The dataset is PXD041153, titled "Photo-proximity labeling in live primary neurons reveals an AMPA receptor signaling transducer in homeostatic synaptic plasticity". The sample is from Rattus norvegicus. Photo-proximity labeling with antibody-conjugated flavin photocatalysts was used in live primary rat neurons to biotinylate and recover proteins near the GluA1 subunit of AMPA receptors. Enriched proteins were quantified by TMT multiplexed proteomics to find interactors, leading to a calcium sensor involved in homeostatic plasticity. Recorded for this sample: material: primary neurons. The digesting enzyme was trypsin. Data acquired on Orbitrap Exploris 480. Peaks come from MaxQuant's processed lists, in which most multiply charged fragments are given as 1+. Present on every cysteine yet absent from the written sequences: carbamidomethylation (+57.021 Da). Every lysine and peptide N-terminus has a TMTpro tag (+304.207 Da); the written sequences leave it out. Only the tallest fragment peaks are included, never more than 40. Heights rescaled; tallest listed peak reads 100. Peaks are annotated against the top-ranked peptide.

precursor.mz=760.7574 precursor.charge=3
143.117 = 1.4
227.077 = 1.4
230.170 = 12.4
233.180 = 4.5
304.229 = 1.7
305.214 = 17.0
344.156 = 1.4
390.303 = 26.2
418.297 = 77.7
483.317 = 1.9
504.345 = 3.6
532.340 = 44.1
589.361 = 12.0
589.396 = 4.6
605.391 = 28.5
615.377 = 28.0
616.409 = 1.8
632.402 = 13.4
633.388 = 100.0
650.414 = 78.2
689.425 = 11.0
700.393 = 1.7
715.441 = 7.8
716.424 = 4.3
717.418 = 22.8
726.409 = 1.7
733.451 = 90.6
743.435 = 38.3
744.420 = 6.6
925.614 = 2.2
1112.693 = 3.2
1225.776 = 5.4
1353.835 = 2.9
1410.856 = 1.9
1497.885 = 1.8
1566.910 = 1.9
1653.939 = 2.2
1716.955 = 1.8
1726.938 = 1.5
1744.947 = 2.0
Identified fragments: 418.297 b1; 483.317 b3 2+; 1112.693 b4; 1225.776 b5; 1353.835 b6; 1410.856 b7; 1497.885 b8; 1744.947 b10; 1566.910 b9-H2O; 1726.938 b10-H2O; 390.303 a1; 1716.955 a10; 305.214 tag ion
Candidates, best first:
1. IKDFLQGSSCIAGIY (confidence 99%)
Modifications: only the fixed ones
Elemental formula: C91[13C]14H168N20[15N]4O29S
Monoisotopic mass: 2279.2481 Da
Cleavages seen: 8 of 14
Observed mass: 2279.250 Da
Stretches of unproven order: K2-D3, S9-C10, I11-Y15